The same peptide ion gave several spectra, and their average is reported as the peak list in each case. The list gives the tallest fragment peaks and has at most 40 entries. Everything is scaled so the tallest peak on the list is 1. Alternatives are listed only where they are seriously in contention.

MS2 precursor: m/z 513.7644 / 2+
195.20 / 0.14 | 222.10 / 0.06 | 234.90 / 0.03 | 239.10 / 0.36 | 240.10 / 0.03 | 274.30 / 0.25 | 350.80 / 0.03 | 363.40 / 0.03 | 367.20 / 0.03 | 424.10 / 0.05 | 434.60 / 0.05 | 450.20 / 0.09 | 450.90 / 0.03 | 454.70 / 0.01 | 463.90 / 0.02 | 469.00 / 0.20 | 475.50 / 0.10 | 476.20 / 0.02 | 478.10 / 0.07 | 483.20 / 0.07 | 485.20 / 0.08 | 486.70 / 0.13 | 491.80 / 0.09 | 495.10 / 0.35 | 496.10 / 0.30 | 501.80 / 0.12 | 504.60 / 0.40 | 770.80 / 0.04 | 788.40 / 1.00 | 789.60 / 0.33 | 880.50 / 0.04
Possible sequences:
1. THPNTLSEK (secure, 99%)
Modified residues: none; Molecular formula: C43H71N13O16; Bond coverage: 4 of 8; Residues the ladder does not order: T1-H2, P3-N4, L6-E8
Annotation: 222.10 -> b2-NH3, 239.10 -> b2, 450.20 -> b4, 476.20 -> y4, 504.60 -> precursor-H2O^2, 788.40 -> y7, 789.60 -> y7 iso1, 880.50 -> b8

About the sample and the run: The analysed material came from Schizosaccharomyces pombe. Peptide fragmentation: CID. Fragments were measured at unit resolution, so match them within 0.5 m/z.